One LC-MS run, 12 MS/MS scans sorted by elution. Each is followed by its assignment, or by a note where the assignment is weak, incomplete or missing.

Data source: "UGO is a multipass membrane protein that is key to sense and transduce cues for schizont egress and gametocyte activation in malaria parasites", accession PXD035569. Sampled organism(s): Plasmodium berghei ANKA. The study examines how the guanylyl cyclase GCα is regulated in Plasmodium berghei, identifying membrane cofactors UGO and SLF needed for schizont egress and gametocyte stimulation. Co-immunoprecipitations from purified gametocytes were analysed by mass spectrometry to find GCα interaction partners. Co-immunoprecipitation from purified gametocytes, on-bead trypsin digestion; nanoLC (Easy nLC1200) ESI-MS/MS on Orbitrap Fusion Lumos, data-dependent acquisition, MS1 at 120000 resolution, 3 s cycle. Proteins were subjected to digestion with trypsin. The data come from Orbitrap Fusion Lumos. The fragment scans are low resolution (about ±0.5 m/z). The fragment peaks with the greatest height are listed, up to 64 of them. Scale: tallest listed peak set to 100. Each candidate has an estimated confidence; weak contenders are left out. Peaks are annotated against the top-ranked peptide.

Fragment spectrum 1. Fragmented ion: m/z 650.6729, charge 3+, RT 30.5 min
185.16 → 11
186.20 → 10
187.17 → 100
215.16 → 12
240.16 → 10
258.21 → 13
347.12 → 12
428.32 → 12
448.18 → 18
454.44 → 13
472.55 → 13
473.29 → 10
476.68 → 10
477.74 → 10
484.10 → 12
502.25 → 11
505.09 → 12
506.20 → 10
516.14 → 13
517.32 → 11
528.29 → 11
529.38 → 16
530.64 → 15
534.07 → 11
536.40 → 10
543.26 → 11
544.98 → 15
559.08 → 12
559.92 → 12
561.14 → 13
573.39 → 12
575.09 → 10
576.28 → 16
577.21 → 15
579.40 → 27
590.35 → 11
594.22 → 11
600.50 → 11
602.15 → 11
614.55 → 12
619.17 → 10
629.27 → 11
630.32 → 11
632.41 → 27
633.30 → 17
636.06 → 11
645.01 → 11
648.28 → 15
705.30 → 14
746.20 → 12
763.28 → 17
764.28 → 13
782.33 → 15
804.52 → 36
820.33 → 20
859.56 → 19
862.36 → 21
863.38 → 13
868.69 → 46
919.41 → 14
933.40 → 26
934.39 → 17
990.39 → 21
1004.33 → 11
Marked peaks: none
Interpretation: unassigned
Observed mass: 1948.997 Da

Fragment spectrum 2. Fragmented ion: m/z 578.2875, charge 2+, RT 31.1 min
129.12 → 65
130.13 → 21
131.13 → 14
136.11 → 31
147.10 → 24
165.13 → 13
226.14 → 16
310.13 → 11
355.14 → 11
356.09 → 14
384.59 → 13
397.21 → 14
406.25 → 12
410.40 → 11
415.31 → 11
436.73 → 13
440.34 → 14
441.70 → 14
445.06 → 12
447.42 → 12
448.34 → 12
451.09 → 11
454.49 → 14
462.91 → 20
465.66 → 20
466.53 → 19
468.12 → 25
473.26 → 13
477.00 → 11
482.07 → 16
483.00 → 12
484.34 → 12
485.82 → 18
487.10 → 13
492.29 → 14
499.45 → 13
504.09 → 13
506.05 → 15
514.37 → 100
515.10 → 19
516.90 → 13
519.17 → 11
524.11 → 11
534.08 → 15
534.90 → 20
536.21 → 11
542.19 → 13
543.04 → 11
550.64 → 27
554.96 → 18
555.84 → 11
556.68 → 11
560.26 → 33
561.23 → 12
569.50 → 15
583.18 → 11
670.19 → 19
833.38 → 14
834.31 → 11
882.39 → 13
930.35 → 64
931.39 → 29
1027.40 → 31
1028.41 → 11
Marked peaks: {"y1+ +K": 147.10, "y2+ +Y": 310.13, "y3+ +S": 397.21, "y5+ +N[Deamidated]A": 583.18, "y6+ +S": 670.19, "y7+ +Y": 833.38, "y8+ +P": 930.35, "y8++": 465.66, "y9+ +P": 1027.40, "y9++": 514.37, "b2+ +KP": 226.14, "y1-H2O+": 129.12, "y4+ or b4-H2O+": 468.12, "parent-H2O++": 569.50, "imm(Y)": 136.11, "y8+ M+1": 931.39, "y9+ M+1": 1028.41}
Interpretation: KPPYSN[Deamidated]ASYK - 0.98
Monoisotopic mass: 1154.5608 Da
Species: Plasmodium berghei
Observed mass: 1154.560 Da

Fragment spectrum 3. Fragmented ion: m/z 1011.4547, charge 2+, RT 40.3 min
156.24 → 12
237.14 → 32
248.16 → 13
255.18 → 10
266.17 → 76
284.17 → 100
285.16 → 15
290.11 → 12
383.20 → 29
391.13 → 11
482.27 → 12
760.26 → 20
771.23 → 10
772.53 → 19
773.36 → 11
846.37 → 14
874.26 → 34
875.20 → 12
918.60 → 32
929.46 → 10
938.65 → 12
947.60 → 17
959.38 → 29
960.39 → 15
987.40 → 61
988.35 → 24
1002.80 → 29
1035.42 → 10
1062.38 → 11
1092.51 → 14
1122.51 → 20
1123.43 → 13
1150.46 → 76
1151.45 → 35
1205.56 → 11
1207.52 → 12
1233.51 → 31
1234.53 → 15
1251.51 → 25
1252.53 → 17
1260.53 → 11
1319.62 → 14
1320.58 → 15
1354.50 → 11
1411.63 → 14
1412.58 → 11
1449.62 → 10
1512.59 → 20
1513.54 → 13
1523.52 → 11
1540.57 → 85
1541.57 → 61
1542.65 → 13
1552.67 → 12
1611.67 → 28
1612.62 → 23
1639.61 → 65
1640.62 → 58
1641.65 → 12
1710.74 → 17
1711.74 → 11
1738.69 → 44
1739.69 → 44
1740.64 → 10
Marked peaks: {"y2+ +HK": 284.17, "y3+ +V": 383.20, "y4+ +V": 482.27, "y8+": 1035.42, "y12++": 772.53, "y14++ +YE": 918.60, "b6+": 760.26, "b7+ +N": 874.26, "b8+ +L": 987.40, "b9+ +Y": 1150.46, "b10+ +T": 1251.51, "b11+ +C[Carbamidomethyl]": 1411.63, "b12+ +E": 1540.57, "b13+ +V": 1639.61, "b14+ +V": 1738.69, "y2-H2O+": 266.17, "b10-H2O+": 1233.51, "b12-NH3+": 1523.52, "a7+": 846.37, "a8+": 959.38, "a9+": 1122.51, "a12+": 1512.59, "a13+": 1611.67, "a14+": 1710.74, "y6+ or b12++": 771.23, "b7+ M+1": 875.20, "b8+ M+1": 988.35, "b9+ M+1": 1151.45, "b10-H2O+ M+1": 1234.53, "b10+ M+1": 1252.53, "b11+ M+1": 1412.58, "b12+ M+1": 1541.57, "b13+ M+1": 1640.62, "b14+ M+1": 1739.69}
Interpretation: ADYESH[Carbamidomethyl]NLYTC[Carbamidomethyl]EVVHK - 0.55; else ADYE[Carbamidomethyl]SHNLYTC[Carbamidomethyl]EVVHK - 0.05
These differ only in where the modification sits.
Observed mass: 2020.895 Da

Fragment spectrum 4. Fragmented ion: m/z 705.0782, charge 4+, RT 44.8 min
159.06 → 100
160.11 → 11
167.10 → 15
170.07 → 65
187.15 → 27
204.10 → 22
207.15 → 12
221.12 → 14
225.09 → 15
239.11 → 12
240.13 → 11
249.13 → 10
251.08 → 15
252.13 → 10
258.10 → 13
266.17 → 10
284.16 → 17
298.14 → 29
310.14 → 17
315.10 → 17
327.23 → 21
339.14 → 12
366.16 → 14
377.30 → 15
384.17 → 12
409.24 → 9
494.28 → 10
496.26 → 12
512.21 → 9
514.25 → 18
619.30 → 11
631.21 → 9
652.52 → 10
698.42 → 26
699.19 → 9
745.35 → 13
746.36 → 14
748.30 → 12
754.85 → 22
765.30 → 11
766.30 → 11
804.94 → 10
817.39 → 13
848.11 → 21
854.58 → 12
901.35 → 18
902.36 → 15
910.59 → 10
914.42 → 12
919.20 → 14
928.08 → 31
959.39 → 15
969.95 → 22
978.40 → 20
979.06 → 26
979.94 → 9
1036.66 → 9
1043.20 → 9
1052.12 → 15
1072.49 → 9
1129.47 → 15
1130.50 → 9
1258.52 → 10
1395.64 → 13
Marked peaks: {"y3+ +TEK": 377.30, "y4+ +H": 514.25, "y6+ +NH": 765.30, "y7+ +H[Carbamidomethyl]": 959.39, "y8+ +L": 1072.49, "y9+ +G": 1129.47, "y10+ +E": 1258.52, "y11+ +H": 1395.64, "y11++": 698.42, "y12++ +L": 754.85, "y14++ +SV": 848.11, "y15++ +C[Carbamidomethyl]": 928.08, "y16++ +T": 978.40, "y17++ +F": 1052.12, "b2+ +WQ": 315.10, "y4-H2O+": 496.26, "y6-NH3+": 748.30, "b2-NH3+": 298.14, "y2-H2O+ or y4++": 258.10, "imm(W)": 159.06, "y9+ M+1": 1130.50}
Interpretation: WQQGNTFTC[Carbamidomethyl]SVLHEGLH[Carbamidomethyl]NHHTEK - 0.55; else WQQGNTFTC[Carbamidomethyl]SVLHE[Carbamidomethyl]GLHNHHTEK - 0.15
These differ only in where the modification sits.
Observed mass: 2816.284 Da

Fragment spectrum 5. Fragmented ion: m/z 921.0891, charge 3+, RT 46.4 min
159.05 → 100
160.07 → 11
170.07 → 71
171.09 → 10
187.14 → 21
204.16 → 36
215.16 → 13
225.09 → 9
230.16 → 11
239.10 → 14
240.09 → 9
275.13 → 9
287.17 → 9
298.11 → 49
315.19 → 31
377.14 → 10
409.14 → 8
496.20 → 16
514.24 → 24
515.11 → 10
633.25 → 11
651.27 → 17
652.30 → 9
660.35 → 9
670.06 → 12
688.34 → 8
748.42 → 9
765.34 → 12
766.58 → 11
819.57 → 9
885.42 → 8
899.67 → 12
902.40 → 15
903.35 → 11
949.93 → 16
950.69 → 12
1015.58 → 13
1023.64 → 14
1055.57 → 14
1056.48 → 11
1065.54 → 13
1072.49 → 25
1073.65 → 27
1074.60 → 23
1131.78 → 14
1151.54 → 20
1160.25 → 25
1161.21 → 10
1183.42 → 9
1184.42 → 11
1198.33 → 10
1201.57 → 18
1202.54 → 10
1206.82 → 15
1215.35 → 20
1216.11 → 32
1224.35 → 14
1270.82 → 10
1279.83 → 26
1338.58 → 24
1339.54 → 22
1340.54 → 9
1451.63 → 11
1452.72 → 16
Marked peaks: {"y3+ +TEK": 377.14, "y4+ +H": 514.24, "y5+ +H": 651.27, "y6+ +N": 765.34, "y7+ +H": 902.40, "y8+ +L": 1015.58, "y9+ +G": 1072.49, "y10+ +E": 1201.57, "y11+ +H": 1338.58, "y11++": 670.06, "y12+ +L": 1451.63, "y14++ +SV": 819.57, "y15++ +C[Carbamidomethyl]": 899.67, "y16++ +T": 949.93, "y17++ +F": 1023.64, "y19++ +N[Deamidated]T": 1131.78, "y20++ +G": 1160.25, "y21++ +Q": 1224.35, "b2+ +WQ": 315.19, "y4-H2O+": 496.20, "y5-H2O+": 633.25, "y7-NH3+": 885.42, "b2-NH3+": 298.11, "a2+": 287.17, "imm(W)": 159.05, "y4+ M+1": 515.11, "y5+ M+1": 652.30, "y10+ M+1": 1202.54, "y11+ M+1": 1339.54}
Interpretation: WQQGN[Deamidated]TFTC[Carbamidomethyl]SVLHEGLHNHHTEK - 0.80; else WQQ[Deamidated]GNTFTC[Carbamidomethyl]SVLHEGLHNHHTEK - 0.10
These differ only in where the modification sits.
Observed mass: 2760.245 Da

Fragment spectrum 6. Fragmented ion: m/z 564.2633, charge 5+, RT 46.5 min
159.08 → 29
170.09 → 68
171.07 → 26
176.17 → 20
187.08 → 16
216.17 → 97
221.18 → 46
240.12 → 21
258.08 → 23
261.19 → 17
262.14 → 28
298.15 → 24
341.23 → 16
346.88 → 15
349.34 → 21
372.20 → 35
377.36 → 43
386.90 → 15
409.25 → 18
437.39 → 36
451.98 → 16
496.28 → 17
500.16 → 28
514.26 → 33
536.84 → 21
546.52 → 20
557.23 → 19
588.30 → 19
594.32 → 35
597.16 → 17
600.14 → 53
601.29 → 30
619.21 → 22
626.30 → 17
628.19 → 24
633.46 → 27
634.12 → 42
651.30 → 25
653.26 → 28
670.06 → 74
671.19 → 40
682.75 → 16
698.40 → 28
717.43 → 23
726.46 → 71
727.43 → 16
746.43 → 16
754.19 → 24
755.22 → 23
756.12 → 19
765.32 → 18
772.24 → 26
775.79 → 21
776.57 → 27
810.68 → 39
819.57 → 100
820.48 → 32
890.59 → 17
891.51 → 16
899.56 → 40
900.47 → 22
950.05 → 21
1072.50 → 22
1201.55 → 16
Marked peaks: {"y3+ +TEK": 377.36, "y4+ +H": 514.26, "y5+ +H": 651.30, "y6+ +N": 765.32, "y7++ +H": 451.98, "y9+ +GL": 1072.50, "y9++": 536.84, "y10+ +E": 1201.55, "y11++ +H": 670.06, "y12++ +L": 726.46, "y13++ +V": 775.79, "y14++ +S": 819.57, "y15++ +C[Carbamidomethyl]": 899.56, "y15+++": 600.14, "b2+ +[Carbamidomethyl]-WQ": 372.20, "b3+ +Q": 500.16, "b4+ +G": 557.23, "b6+ +NT": 772.24, "y4-H2O+": 496.28, "b5-H2O+": 653.26, "a1+": 216.17, "y2-H2O+ or y4++": 258.08, "imm(W)": 159.08}
Interpretation: [Carbamidomethyl]-WQQGNTFTC[Carbamidomethyl]SVLHEGLHNHHTEK - 0.75
Observed mass: 2816.280 Da

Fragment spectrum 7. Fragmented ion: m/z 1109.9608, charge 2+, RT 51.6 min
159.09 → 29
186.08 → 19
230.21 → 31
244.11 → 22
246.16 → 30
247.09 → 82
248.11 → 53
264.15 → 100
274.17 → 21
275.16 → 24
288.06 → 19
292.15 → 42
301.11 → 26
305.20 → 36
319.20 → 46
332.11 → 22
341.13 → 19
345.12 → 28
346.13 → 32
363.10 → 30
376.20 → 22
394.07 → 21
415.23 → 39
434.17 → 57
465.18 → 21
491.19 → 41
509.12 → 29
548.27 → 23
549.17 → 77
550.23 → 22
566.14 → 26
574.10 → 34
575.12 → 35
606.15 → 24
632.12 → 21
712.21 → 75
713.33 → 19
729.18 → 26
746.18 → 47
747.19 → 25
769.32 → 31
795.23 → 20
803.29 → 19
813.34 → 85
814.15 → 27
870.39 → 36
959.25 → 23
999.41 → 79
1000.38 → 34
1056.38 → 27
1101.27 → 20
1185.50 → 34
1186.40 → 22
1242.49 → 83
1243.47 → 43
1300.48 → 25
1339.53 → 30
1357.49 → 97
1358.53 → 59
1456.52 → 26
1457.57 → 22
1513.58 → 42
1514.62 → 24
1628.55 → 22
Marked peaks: {"y3+ +ATK": 319.20, "y4+ +D": 434.17, "y5+ +D": 549.17, "y6+ +Y": 712.21, "y7+ +T": 813.34, "y8+ +W": 999.41, "y9+ +E[Carbamidomethyl]": 1185.50, "y10+ +G": 1242.49, "y11+ +D": 1357.49, "y12+ +V": 1456.52, "y13+ +G": 1513.58, "b2+ +QY": 292.15, "b3+ +A": 363.10, "y3-H2O+": 301.11, "y7-H2O+": 795.23, "y11-H2O+": 1339.53, "b2-H2O+": 274.17, "b2-NH3+": 275.16, "b3-H2O+": 345.12, "b3-NH3+": 346.13, "b5-H2O+": 574.10, "b5-NH3+": 575.12, "b7-NH3+": 746.18, "b9-H2O+": 959.25, "a2+": 264.15, "imm(W)": 159.09, "y5+ M+1": 550.23, "y6+ M+1": 713.33, "b7-NH3+ M+1": 747.19, "y7+ M+1": 814.15, "y8+ M+1": 1000.38, "y9+ M+1": 1186.40, "y10+ M+1": 1243.47, "y11+ M+1": 1358.53, "y12+ M+1": 1457.57, "y13+ M+1": 1514.62}
Interpretation: QYANDNGVDGE[Carbamidomethyl]WTYDDATK - 0.30; else QYANDNGVDGEWTYDD[Carbamidomethyl]ATK - 0.20; else QYANDNGVDGEWTYD[Carbamidomethyl]DATK - 0.20
These differ only in where the modification sits.
Observed mass: 2217.907 Da

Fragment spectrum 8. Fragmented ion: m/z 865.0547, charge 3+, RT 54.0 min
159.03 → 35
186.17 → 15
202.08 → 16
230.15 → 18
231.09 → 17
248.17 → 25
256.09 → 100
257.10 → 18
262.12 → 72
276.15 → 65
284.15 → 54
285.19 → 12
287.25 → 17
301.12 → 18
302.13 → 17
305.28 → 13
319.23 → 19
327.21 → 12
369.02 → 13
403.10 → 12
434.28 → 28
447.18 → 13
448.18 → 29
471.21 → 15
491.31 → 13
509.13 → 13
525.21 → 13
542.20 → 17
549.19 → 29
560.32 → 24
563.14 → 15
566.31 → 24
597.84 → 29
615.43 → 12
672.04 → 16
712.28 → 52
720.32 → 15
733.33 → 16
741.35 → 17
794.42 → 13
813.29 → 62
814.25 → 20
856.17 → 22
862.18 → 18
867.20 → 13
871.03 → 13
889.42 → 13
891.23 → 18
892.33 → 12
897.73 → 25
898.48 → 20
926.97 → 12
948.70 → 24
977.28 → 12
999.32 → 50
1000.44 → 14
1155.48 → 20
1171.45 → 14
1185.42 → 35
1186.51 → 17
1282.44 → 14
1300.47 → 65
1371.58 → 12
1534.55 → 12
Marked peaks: {"y2+ +TK": 248.17, "y3+ +A": 319.23, "y4+ +D": 434.28, "y5+ +D": 549.19, "y6+ +Y": 712.28, "y7+ +T": 813.29, "y8+ +W": 999.32, "y10+ +GE": 1185.42, "y11+ +D": 1300.47, "b4+": 560.32, "b6+ +YA": 794.42, "b10++": 597.84, "b13++ +VDG": 733.33, "y2-H2O+": 230.15, "y3-H2O+": 301.12, "y11-H2O+": 1282.44, "y17-H2O++": 926.97, "b4-H2O+": 542.20, "a2+": 276.15, "imm(W)": 159.03, "y7+ M+1": 814.25, "y8+ M+1": 1000.44, "y10+ M+1": 1186.51}
Interpretation: [Carbamidomethyl]-VFKQYANDNGVDGEWTYDDATK - 0.35; else VFK[Carbamidomethyl]QYANDNGVDGEWTYDDATK - 0.30
These differ only in where the modification sits.
Observed mass: 2592.142 Da

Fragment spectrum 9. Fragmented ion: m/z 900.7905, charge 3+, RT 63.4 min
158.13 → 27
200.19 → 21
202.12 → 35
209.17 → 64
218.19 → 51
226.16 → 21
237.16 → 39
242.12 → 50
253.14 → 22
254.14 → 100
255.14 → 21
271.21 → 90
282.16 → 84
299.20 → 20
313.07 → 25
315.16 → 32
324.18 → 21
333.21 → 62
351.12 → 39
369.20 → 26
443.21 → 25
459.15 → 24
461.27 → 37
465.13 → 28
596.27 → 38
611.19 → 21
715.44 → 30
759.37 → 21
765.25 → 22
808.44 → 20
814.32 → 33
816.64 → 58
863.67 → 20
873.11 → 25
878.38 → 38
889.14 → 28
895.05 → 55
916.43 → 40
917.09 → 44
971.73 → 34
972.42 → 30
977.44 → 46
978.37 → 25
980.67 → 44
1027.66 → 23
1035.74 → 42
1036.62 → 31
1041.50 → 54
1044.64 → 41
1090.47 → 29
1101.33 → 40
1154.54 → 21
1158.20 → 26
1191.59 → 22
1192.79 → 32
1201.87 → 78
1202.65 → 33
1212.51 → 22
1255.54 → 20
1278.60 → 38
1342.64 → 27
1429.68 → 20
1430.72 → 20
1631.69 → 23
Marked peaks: {"y2+ +AK": 218.19, "y3+ +D": 333.21, "y4+ +K": 461.27, "y7+ +NAL": 759.37, "y13+": 1429.68, "y13++": 715.44, "y15+ +SD": 1631.69, "y15++": 816.64, "y16++ +I": 873.11, "y17++ +S": 916.43, "y18++ +Q": 980.67, "y19++ +Q": 1044.64, "y20++ +L": 1101.33, "y21++ +N": 1158.20, "y22++ +S": 1201.87, "b2+ +[Carbamidomethyl]-QI": 299.20, "b12+": 1342.64, "b15++ +EQR": 878.38, "b17++ +GE": 971.73, "y2-H2O+": 200.19, "y4-H2O+": 443.21, "y11-NH3+": 1212.51, "b2-NH3+": 282.16, "b3-NH3+": 369.20, "a1+": 158.13, "a2+": 271.21, "parent-H2O+++": 895.05, "y13+ M+1": 1430.72}
Interpretation: [Carbamidomethyl]-QISNLQQSISDAEQRGENALKDAK - 0.35
Observed mass: 2699.350 Da

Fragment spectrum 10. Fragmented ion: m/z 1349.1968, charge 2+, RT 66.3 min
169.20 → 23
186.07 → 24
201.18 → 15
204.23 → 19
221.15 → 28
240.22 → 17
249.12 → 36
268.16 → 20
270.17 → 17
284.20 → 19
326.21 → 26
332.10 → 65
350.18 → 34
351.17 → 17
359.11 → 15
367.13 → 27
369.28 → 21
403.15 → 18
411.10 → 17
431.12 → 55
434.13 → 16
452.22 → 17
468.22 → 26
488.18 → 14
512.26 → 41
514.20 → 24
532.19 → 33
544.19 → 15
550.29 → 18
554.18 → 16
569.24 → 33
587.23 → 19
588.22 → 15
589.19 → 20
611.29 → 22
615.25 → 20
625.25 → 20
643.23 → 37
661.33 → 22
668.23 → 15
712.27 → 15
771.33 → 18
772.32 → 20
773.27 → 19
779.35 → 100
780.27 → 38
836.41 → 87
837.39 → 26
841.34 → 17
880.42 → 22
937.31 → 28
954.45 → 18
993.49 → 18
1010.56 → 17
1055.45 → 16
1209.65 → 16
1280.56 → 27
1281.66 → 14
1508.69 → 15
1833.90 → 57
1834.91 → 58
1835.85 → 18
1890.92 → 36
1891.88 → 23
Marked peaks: {"y3+ +TYK": 411.10, "y4+ +T": 512.26, "y5+ +V": 611.29, "y7+ +PA": 779.35, "y8+ +T": 880.42, "y9+ +L": 993.49, "y11+ +SE": 1209.65, "y12+ +A": 1280.56, "y14+ +ID": 1508.69, "y17+ +PE[Carbamidomethyl]V": 1890.92, "b2+ +TF": 249.12, "b3+ +T": 350.18, "b5+ +VT": 550.29, "b3-H2O+": 332.10, "b4-H2O+": 431.12, "b5-H2O+": 532.19, "b6-H2O+": 661.33, "a2+": 221.15, "y7+ M+1": 780.27, "y12+ M+1": 1281.66, "y17+ M+1": 1891.88}
Interpretation: TFTVTEKPE[Carbamidomethyl]VIDASELTPAVTTYK - 0.30; else TFTVTEK[Carbamidomethyl]PEVIDASELTPAVTTYK - 0.30; else TFTVTEKPEVID[Carbamidomethyl]ASELTPAVTTYK - 0.10
These differ only in where the modification sits.
Observed mass: 2696.379 Da

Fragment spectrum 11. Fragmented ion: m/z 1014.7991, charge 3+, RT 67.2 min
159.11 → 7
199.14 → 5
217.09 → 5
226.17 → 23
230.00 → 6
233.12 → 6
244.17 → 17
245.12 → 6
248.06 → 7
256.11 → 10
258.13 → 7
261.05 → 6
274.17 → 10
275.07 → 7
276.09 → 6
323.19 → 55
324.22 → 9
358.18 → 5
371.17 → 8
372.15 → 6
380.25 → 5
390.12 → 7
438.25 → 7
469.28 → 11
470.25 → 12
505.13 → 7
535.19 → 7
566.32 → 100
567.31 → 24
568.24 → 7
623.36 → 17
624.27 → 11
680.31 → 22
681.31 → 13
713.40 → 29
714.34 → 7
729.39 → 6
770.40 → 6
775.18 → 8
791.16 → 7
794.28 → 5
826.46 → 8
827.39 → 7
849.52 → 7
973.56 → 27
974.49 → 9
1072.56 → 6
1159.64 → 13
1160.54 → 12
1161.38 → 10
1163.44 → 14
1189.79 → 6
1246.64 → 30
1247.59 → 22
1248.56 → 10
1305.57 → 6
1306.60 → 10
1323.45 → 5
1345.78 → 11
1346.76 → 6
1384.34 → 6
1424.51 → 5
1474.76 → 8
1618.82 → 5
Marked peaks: {"y2+ +PK": 244.17, "y4+ +PK": 469.28, "y5+ +P": 566.32, "y6+ +F": 713.40, "y7+ +I": 826.46, "y8+ +F": 973.56, "y9+ +V": 1072.56, "y10+ +S": 1159.64, "y11+ +S": 1246.64, "y12+ +V": 1345.78, "y13+ +E": 1474.76, "y15+ +GS": 1618.82, "y21++": 1189.79, "y25++": 1384.34, "b4+": 390.12, "b5+ +D": 505.13, "b10+": 1163.44, "b11+ +C[Carbamidomethyl]": 1323.45, "b12+ +T": 1424.51, "b15++ +GSE": 849.52, "y2-H2O+": 226.17, "b7-H2O+": 775.18, "a2+": 248.06, "y5+ M+1": 567.31, "y6+ M+1": 714.34, "y8+ M+1": 974.49, "y10+ M+1": 1160.54, "y11+ M+1": 1247.59}
Interpretation: N[Deamidated]C[Carbamidomethyl]GGDC[Carbamidomethyl]KPC[Carbamidomethyl]IC[Carbamidomethyl]TGSEVSSVFIFPPKPK - 0.90
Monoisotopic mass: 3041.3755 Da
Observed mass: 3041.375 Da

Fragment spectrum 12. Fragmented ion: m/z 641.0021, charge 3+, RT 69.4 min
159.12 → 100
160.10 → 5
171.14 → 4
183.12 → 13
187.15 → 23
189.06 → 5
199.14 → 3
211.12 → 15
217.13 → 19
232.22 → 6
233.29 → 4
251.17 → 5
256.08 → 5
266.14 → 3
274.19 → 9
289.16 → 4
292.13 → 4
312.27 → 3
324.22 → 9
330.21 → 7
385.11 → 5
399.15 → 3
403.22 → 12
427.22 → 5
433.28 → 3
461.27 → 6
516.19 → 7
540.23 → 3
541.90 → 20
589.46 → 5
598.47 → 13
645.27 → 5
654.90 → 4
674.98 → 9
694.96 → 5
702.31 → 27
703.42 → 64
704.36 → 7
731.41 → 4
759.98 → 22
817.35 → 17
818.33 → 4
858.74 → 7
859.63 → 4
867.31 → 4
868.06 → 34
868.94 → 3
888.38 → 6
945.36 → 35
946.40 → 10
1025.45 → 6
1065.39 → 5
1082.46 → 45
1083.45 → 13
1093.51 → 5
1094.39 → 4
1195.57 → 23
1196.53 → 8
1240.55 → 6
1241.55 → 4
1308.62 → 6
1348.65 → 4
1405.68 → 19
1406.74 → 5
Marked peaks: {"y2+ +GR": 232.22, "y5+ +WLN": 645.27, "y6+ +D[Carbamidomethyl]": 817.35, "y7+ +Q": 945.36, "y8+ +H": 1082.46, "y8++": 541.90, "y9+ +L": 1195.57, "y9++": 598.47, "y10+ +I": 1308.62, "y10++": 654.90, "y11+ +P": 1405.68, "y11++": 703.42, "y12++ +L": 759.98, "y14++ +SE": 868.06, "b2+ +SV": 187.15, "b3+ +S": 274.19, "b4+ +E": 403.22, "b5+ +L": 516.19, "b3-H2O+": 256.08, "b4-H2O+": 385.11, "y6+ M+1": 818.33, "y7+ M+1": 946.40, "y8+ M+1": 1083.45, "y9+ M+1": 1196.53, "y11+ M+1": 1406.74}
Interpretation: SVSELPILHQD[Carbamidomethyl]WLNGR - 0.50
Observed mass: 1919.984 Da